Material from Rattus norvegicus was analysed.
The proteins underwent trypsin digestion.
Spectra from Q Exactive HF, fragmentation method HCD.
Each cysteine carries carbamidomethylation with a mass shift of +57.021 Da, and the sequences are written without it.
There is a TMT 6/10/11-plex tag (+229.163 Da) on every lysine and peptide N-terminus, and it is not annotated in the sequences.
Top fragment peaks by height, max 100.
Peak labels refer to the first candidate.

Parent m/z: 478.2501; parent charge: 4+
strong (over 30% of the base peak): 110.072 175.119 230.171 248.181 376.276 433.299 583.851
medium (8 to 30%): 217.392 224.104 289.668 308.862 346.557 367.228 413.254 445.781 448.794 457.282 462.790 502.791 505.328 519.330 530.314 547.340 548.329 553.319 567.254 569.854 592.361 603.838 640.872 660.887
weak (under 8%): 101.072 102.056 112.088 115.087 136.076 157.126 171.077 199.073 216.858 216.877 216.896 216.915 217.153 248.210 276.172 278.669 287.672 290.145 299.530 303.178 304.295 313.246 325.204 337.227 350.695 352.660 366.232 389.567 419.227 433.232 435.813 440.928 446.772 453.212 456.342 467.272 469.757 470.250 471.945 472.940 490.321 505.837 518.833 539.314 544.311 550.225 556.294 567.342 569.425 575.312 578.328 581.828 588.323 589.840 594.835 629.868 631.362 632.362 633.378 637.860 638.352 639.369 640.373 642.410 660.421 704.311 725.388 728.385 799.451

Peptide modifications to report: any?
No, there is none to report.

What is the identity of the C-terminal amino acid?
It is arginine (R).

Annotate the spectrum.
y1 (175.12), y2 (290.15), y3 (453.21), y4 (567.25), y5 (704.31), y5^2 (352.66), b3^2 (467.27), b4^2 (502.79), b5^2 (553.32), b6^2 (603.84), y4-NH3 (550.23), b5-H2O^2 (544.31), b6-H2O^2 (594.84), Imm-H (110.07), Imm-R-NH3 (112.09), Imm-Y (136.08), cleaved tag (230.17)

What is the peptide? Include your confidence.
KWCATTHNYDR [99%]

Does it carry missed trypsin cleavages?
The enzyme failed to cut after K1, giving a count of 1.

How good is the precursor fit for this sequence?
Theoretical m/z = 478.2490, thus error = +2.2 ppm.